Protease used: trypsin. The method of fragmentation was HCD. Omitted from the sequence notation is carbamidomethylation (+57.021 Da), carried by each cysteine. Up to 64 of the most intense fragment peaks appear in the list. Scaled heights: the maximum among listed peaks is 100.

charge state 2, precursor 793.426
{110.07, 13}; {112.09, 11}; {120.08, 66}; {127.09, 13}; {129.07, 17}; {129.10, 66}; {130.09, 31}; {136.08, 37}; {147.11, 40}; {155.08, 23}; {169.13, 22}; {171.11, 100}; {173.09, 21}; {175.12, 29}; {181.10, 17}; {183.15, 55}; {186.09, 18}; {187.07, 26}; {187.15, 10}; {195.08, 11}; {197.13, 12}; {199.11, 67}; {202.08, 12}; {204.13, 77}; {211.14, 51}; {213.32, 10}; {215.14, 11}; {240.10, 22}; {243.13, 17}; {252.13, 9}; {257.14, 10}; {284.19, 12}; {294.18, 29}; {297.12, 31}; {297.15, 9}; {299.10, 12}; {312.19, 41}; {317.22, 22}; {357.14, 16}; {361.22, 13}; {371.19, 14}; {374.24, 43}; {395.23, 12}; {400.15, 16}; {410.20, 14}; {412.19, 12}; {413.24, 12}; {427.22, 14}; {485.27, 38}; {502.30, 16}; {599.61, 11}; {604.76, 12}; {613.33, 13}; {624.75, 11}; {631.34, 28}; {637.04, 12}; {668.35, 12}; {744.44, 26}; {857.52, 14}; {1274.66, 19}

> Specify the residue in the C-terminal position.
Lysine, written K.

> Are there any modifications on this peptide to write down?
No, nothing to report.

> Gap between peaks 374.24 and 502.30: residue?
The separation is 128.06, consistent with glutamine (Q) at residue mass 128.06.

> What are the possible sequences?
TPLTDNSIIEQGLGK
Probability correct: 99%

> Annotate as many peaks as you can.
171.11 a2 | 204.13 y2 | 199.11 b2 | 129.10 y1-H2O | 183.15 internal PL-CO | 211.14 internal PL | 374.24 y4 | 312.19 b3 | 147.11 y1 | 485.27 y5-NH3 | 130.09 y1-NH3 | 294.18 b3-H2O | 631.34 y6 | 744.44 y7 | 317.22 y3 | 1274.66 y12 | 186.09 internal QG | 181.10 b2-H2O | 243.13 internal IE | 502.30 y5 | 427.22 internal PLTD | 857.52 y8 | 371.19 internal IEQ | 613.33 y6-H2O | 395.23 b4-H2O | 197.13 internal LT-H2O | 202.08 internal NS | 413.24 b4 | 284.19 a3 | 215.14 internal LT | 187.15 internal LT-CO

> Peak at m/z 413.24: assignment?
m/z 413.24 corresponds to b4, i.e. the first 4 residues (TPLT), charge 1+.

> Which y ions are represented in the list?
y1, y2, y3, y4, y5, y6, y7, y8 and y12.

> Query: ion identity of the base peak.
m/z 171.11 is a2: the first 2 residues (TP), charge 1+, minus CO.